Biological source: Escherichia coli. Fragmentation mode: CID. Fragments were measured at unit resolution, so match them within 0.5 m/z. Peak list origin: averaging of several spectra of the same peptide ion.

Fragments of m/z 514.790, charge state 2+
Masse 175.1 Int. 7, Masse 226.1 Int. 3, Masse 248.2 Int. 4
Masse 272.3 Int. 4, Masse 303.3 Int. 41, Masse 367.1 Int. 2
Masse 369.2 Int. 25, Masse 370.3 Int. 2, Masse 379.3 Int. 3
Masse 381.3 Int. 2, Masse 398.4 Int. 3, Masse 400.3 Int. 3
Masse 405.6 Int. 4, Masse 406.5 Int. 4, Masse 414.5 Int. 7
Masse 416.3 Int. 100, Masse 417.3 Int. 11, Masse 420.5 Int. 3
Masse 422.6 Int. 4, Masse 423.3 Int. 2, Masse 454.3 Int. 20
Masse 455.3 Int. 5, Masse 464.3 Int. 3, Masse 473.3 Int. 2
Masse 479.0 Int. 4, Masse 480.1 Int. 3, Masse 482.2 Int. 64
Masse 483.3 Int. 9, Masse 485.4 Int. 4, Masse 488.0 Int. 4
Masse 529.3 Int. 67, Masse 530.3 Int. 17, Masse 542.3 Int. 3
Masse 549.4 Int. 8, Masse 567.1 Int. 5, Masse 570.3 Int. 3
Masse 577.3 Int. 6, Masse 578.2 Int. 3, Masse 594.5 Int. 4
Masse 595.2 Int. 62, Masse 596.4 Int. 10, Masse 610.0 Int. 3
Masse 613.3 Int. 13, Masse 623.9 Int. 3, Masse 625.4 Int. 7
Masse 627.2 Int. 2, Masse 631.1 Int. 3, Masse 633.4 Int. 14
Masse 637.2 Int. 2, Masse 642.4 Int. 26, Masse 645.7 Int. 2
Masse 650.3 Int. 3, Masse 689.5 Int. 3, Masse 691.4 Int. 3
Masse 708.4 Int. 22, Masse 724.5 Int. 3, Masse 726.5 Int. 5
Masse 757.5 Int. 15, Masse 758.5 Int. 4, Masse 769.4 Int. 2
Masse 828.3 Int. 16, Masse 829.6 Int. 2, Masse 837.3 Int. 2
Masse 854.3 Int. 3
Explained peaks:
* 175.1 = y(1) +R
* 303.3 = y(2) +Q
* 416.3 = y(3) +L
* 529.3 = y(4) +L
* 642.4 = y(5) +L
* 757.5 = y(6) +D
* 828.3 = y(7) +A
* 613.3 = b(6)
* 726.5 = b(7) +L
* 854.3 = b(8) +Q
* 625.4 = y(5)-NH3
* 369.2 = b(4)-H2O
* 482.2 = b(5)-H2O
* 595.2 = b(6)-H2O
* 708.4 = b(7)-H2O
* 370.3 = b(4)-H2O M+1
* 417.3 = y(3) M+1
* 483.3 = b(5)-H2O M+1
* 530.3 = y(4) M+1
* 758.5 = y(6) M+1
Proposed peptides:
1. EAADLLLQR: 99%
PTMs: none
Taxon: Escherichia coli
Order not shown by the fragments: E1-A2